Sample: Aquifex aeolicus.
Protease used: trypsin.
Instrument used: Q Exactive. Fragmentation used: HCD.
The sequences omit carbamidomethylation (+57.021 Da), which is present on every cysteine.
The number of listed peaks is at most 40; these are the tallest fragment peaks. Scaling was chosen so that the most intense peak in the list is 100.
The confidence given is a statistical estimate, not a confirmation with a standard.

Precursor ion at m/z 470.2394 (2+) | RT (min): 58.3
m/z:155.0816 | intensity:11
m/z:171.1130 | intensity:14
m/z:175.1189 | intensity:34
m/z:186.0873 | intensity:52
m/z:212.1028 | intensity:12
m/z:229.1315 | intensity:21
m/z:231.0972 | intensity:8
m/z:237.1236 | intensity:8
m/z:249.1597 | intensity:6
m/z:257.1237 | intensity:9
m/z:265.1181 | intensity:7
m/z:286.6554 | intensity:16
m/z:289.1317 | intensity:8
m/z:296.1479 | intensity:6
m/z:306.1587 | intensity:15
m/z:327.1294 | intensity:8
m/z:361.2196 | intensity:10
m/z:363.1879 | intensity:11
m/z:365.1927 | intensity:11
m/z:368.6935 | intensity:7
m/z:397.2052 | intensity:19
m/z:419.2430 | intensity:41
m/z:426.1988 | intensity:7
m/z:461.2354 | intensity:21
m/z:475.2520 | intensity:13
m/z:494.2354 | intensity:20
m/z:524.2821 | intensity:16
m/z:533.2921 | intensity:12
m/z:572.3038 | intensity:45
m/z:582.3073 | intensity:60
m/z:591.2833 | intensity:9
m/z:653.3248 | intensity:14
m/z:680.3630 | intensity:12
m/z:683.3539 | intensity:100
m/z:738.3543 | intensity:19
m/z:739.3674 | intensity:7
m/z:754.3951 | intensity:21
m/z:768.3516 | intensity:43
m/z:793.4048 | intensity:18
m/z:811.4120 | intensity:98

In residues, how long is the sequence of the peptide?
Its length is 9 residues.

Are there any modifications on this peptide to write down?
Modifications to report: none.

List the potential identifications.
GAGATYLMR (prob. 0.99)

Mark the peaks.
y1: 175.1189
y2: 306.1587
y3: 419.2430
y4: 582.3073
y5: 683.3539
y6: 754.3951
y7: 811.4120
b3: 186.0873
b4: 257.1237
y2-NH3: 289.1317
y6-H2O²⁺: 368.6935
y7-H2O: 793.4048
y7-H2O²⁺: 397.2052
a4: 229.1315
parent-H2O²⁺: 461.2354
int. TY-CO: 237.1236
int. TY: 265.1181

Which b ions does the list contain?
b3 and b4.

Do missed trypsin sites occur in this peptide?
No site was missed.